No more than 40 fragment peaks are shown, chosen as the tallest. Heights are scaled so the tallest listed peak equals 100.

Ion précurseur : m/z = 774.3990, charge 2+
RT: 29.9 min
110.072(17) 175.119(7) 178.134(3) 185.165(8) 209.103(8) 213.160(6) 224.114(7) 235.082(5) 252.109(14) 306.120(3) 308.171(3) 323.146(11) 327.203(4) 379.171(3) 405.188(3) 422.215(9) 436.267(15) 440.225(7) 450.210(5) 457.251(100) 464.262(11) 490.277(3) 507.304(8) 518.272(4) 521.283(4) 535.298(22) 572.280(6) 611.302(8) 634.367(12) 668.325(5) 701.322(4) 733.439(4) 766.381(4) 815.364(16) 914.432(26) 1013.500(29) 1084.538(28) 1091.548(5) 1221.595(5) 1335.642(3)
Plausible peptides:
1. IVNHAVVNEDPNAR	0.99
PTMs: none
Molecular formula: C65H106N22O22
Calculated mass: 1546.7852 Da
Cleavages seen: 10 of 13
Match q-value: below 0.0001
Neutral mass: 1546.783 Da
Order taken from the database: I1-V2, P11-A13
Assignments:
110.072,immonium H
175.119,y_1
185.165,a_2
209.103,internal-HA
213.160,b_2
224.114,internal-NH-CO
252.109,internal-NH
308.171,internal-HAV
323.146,internal-NHA
327.203,b_3
422.215,internal-VNHA
436.267,a_4
440.225,y_4-NH3
457.251,y_4
464.262,b_4
507.304,a_5
518.272,b_5-NH3
535.298,b_5
572.280,y_5
611.302,y_11++
634.367,b_6
668.325,y_12++
701.322,y_6
733.439,b_7
815.364,y_7
914.432,y_8
1013.500,y_9
1084.538,y_10
1091.548,b_10
1221.595,y_11
1335.642,y_12

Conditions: Organism(s): Drosophila melanogaster. Proteolysis: trypsin. Instrument: Q Exactive, HCD.